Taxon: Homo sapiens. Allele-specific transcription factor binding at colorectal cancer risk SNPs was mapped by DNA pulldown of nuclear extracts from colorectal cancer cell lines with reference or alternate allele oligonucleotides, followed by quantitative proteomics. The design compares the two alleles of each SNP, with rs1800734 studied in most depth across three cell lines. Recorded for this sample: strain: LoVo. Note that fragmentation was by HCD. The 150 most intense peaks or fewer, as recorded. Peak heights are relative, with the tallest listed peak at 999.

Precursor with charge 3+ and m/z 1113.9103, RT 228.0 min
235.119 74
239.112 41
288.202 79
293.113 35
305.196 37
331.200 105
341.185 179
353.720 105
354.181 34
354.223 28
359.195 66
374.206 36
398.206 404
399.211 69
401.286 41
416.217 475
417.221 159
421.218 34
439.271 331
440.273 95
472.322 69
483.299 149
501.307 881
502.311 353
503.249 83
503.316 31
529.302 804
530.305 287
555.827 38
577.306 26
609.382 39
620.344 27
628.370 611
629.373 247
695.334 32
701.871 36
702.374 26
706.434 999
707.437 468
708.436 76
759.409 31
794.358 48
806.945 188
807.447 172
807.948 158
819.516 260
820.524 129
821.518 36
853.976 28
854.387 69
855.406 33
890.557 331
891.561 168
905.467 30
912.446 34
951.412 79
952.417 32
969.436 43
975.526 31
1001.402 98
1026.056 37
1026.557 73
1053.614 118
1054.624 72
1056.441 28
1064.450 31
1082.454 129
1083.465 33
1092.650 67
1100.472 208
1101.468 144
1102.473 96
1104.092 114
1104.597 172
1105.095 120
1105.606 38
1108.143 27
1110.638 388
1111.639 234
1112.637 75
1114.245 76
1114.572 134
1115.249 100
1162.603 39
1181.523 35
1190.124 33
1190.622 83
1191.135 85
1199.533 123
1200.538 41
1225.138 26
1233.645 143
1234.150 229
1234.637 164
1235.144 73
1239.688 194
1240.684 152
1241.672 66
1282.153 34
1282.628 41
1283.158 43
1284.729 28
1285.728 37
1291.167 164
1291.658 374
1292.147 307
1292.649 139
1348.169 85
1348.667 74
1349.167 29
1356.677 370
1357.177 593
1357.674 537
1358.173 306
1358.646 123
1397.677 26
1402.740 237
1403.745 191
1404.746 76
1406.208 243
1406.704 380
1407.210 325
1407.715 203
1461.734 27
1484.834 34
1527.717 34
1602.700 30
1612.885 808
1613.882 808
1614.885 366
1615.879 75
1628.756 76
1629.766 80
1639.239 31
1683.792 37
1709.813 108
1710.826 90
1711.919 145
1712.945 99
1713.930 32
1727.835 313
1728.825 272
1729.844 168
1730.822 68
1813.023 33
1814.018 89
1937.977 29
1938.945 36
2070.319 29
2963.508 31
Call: RTTGIVMDSGDGVTHTVPIYEGYALPHAILR
Conf.: 99%
Molecular formula: C148H235N41O45S
Theoretical neutral mass: 3338.7081 Da
Precursor mass error: +0.3 ppm
Bonds covered: 23 of 30
Precursor neutral mass: 3338.709 Da
Annotated peaks:
int PH	235.119
int TH	239.112
y2	288.202
int YE	293.113
y5++	305.196
y6++	353.720
y6++ isotope	354.223
int PIY	374.206
b4-H2O	398.206
b4-H2O isotope	399.211
y3	401.286
b4	416.217
b4 isotope	417.221
y4	472.322
int PIYE	503.249
b5	529.302
b5 isotope	530.305
y10++	555.827
y5	609.382
y11++	620.344
b6	628.370
b6 isotope	629.373
y12++	701.871
y12++ isotope	702.374
y6	706.434
y6 isotope	707.437
y6 2nd isotope	708.436
b7	759.409
y14++	806.945
y14++ isotope	807.447
y14++ 2nd isotope	807.948
y7	819.516
y7 isotope	820.524
b17-H2O++	855.406
y8	890.557
y8 isotope	891.561
y17++	975.526
y18++	1026.056
y18++ isotope	1026.557
y9	1053.614
y9 isotope	1054.624
y20++	1104.092
y20++ isotope	1104.597
y20++ 2nd isotope	1105.095
y20++ 3rd isotope	1105.606
y10	1110.638
y10 isotope	1111.639
y10 2nd isotope	1112.637
y22++	1190.124
y22++ isotope	1190.622
y23-NH3++	1225.138
y23++	1233.645
y23++ isotope	1234.150
y11	1239.688
y11 isotope	1240.684
y24-H2O++	1282.153
y24-NH3++	1282.628
y24++	1291.167
y24++ isotope	1291.658
y25-NH3++	1348.169
y25-NH3++ isotope	1348.667
y25-NH3++ 2nd isotope	1349.167
y25++	1356.677
y25++ isotope	1357.177
y25++ 2nd isotope	1357.674
y25++ 3rd isotope	1358.173
y26-NH3++	1397.677
y12	1402.740
y12 isotope	1403.745
y12 2nd isotope	1404.746
y26++	1406.208
y26++ isotope	1406.704
y26++ 2nd isotope	1407.210
y26++ 3rd isotope	1407.715
b15	1527.717
y14	1612.885
y14 isotope	1613.882
y14 2nd isotope	1614.885
y14 3rd isotope	1615.879
b16	1628.756
b16 isotope	1629.766
b17-H2O	1709.813
b17-H2O isotope	1710.826
y15	1711.919
b17	1727.835
b17 isotope	1728.825
y16	1813.023
b19	1937.977
y28-H2O	2963.508